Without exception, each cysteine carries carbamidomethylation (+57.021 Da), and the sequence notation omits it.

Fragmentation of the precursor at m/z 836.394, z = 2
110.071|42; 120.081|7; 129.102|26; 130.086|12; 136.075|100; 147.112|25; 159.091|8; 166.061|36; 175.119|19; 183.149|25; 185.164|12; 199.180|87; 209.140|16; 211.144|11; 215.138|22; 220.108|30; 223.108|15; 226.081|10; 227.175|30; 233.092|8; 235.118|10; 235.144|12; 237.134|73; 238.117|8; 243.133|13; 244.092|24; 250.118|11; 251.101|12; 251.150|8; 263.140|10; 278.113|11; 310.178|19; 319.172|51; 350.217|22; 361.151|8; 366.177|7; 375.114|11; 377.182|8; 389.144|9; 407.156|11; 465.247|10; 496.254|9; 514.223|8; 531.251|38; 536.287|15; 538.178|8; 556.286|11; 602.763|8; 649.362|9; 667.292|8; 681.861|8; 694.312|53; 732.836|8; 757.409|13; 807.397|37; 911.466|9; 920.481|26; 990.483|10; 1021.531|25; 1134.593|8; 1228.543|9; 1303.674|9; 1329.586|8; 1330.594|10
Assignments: 175.119 = y1 +R, 319.172 = y3 +GS, 531.251 = y5 +PD, 694.312 = y6 +Y, 807.397 = y7 +I, 920.481 = y8 +L, 1021.531 = y9 +T, 251.101 = b2 +YS, 538.178 = b5 +DGD, 514.223 = y5-NH3, 233.092 = b2-H2O, 223.108 = a2, 375.114 = int(SDGD), 136.075 = Imm-Y
Hits: {"YSDGDLTLIYPDGSR": "99%"}
Modified residues: none
Molecular formula: C73H110N18O27
Theoretical neutral mass: 1670.7788 Da
Share of listed intensity explained: 33%
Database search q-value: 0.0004
Order not shown by the fragments: Y1-S2, D3-D5, P11-D12, G13-S14

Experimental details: Sampled organism(s): Salmo salar. Experimental condition: material: blood serum. Digestion of the proteins employed trypsin. Which instrument and fragmentation? Q Exactive and HCD.